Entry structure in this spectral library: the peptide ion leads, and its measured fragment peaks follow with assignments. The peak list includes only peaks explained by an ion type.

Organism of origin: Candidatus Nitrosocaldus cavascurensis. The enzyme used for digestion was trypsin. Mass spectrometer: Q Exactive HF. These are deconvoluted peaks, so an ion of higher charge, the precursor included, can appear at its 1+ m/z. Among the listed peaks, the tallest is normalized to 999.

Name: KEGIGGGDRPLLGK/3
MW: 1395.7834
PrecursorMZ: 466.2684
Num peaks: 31
101.108 72 a1
102.056 50 imm. E
129.102 999 y1-H2O
130.086 214 y1-NH3
143.118 188 GI-CO internal
147.113 277 y1
171.113 84 GI internal
186.124 110 y2-H2O
187.071 97 EG internal
187.108 64 y2-NH3
204.134 314 y2
240.134 154 b2-H2O
241.118 59 b2-NH3
258.145 55 b2
298.140 46 b3-NH3
317.219 65 y3
342.232 41 y6^2
527.354 66 y5
541.823 64 y11^2
597.335 54 b12^2
683.455 70 y6
855.508 77 y8
912.525 57 y9
969.547 894 y10
1052.587 87 a11
1080.577 157 b11
1139.651 508 y12
1176.646 80 b12-NH3
1250.687 339 b13
1268.695 502 y13
1396.787 438 p
P(correct): 99%